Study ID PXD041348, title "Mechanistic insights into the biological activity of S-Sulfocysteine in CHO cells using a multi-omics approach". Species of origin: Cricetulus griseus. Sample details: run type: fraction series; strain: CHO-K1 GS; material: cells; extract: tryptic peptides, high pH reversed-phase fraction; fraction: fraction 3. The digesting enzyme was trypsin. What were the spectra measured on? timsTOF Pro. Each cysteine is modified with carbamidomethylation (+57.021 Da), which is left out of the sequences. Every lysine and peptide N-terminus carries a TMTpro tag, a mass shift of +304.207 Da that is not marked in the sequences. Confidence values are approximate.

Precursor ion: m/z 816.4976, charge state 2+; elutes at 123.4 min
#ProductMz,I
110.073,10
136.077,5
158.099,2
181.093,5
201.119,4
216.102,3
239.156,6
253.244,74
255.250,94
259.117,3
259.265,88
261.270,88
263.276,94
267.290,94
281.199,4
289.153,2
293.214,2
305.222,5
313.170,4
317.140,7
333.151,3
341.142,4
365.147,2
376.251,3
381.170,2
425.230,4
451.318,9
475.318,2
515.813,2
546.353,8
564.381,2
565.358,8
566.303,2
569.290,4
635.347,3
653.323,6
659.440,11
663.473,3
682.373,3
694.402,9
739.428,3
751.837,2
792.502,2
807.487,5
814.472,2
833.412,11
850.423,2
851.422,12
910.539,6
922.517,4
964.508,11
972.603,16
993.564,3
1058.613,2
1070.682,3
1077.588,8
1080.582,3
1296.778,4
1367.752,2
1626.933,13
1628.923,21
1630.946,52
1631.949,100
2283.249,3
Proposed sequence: SFTVTELVK (weak, 60%); alternatively AVTYRREK isolated at M+1 (very weak, 10%)
Another sequence also explains some of the peaks.
Matched peaks for the leading candidate: y1 at 451.318, y3 at 663.473, y4 at 792.502, b4 at 739.428, parent-18^2 at 807.487
Likely also present: TCSPTLLSQASADLENK (3+, m/z 815.10): b3 at 653.323, y3 at 694.402, b5 at 851.422, y5 at 922.517, b6 at 964.508, b7 at 1077.588, y7 at 1080.582